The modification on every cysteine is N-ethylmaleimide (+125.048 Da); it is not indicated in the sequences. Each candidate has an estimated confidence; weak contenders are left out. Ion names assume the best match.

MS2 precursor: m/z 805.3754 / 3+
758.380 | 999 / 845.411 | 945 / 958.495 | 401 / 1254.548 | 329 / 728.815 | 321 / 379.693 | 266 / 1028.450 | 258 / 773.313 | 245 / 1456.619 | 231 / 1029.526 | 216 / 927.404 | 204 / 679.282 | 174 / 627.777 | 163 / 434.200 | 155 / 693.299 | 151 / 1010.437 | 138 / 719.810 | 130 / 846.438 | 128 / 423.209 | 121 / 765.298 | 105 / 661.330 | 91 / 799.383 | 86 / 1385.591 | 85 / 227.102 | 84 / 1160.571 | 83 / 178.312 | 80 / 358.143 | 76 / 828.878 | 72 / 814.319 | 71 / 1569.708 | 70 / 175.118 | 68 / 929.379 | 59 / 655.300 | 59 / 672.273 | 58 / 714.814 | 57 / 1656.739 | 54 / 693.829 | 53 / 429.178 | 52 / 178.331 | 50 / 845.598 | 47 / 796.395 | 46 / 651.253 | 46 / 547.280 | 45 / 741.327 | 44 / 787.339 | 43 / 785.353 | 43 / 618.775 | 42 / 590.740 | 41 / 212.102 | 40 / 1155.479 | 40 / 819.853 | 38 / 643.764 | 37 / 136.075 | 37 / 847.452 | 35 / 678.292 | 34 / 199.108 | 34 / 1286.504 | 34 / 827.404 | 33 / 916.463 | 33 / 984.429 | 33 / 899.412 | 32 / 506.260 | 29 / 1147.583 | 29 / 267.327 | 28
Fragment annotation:
y(1): 175.118
y(4): 434.200
y(5): 547.280
y(6): 661.330
y(7): 758.380
y(7) 2+: 379.693
y(8): 845.411
y(8) 2+: 423.209
y(9): 958.495
y(10): 1029.526
y(11): 1160.571
b(5): 651.253
b(6): 814.319
b(7): 927.404
b(8): 1028.450
b(10): 1254.548
b(10) 2+: 627.777
b(11): 1385.591
b(11) 2+: 693.299
b(12): 1456.619
b(12) 2+: 728.815
b(13): 1569.708
b(13) 2+: 785.353
b(14): 1656.739
b(14) 2+: 828.878
y(8)-H2O: 827.404
y(10)-H2O 2+: 506.260
b(8)-H2O: 1010.437
b(10)-H2O 2+: 618.775
b(12)-H2O 2+: 719.810
a(7): 899.412
internal TP: 199.108
internal PN: 212.102
internal PE: 227.102
internal PEM: 358.143
internal PEMA: 429.178
imm. Y: 136.075
Putative peptide: VCAN[+0.9840]HYITPEMALSPNIGSDR, probability 95%
PTMs: deamidation on N4
Elemental formula: C103H160N28O35S2
Theoretical neutral mass: 2413.1042 Da
Precursor mass error: +0.1 ppm
Intensity explained: 78%
Backbone bonds with an ion: 13 of 20
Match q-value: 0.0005

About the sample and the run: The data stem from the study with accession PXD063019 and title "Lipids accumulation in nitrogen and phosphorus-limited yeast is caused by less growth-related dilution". Organisms in this study: Yarrowia lipolytica and Rhodotorula toruloides. Sample conditions: strain: IFO0880; material: cells; method: label-free data-dependent acquisition, Orbitrap Fusion Lumos. enzyme=trypsin. Fragmentation by HCD.